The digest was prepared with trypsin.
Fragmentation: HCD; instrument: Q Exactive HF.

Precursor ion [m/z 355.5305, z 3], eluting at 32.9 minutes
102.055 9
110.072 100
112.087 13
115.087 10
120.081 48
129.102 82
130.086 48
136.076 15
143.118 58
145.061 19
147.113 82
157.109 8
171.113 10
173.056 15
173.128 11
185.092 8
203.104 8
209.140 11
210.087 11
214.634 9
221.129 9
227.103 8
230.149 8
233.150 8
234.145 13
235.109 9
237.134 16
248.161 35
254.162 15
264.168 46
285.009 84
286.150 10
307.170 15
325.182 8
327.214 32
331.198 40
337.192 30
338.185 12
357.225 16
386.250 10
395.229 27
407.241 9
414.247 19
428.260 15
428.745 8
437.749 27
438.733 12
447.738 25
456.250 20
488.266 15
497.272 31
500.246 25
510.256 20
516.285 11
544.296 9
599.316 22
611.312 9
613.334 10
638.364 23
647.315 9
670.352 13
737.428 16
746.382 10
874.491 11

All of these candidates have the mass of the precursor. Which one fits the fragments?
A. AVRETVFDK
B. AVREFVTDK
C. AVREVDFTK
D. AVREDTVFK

Pick C, AVREVDFTK.

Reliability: 99%
Annotation:
imm E: 102.055
imm R-17: 112.087
imm F: 120.081
y1-18: 129.102
y1-17: 130.086
a2: 143.118
y1: 147.113
b2: 171.113
y2-18: 230.149
y2: 248.161
b3: 327.214
y3: 395.229
y7-18(2+): 438.733
y7(2+): 447.738
y8-18(2+): 488.266
y8(2+): 497.272
int REVD: 500.246
y4: 510.256
b6: 670.352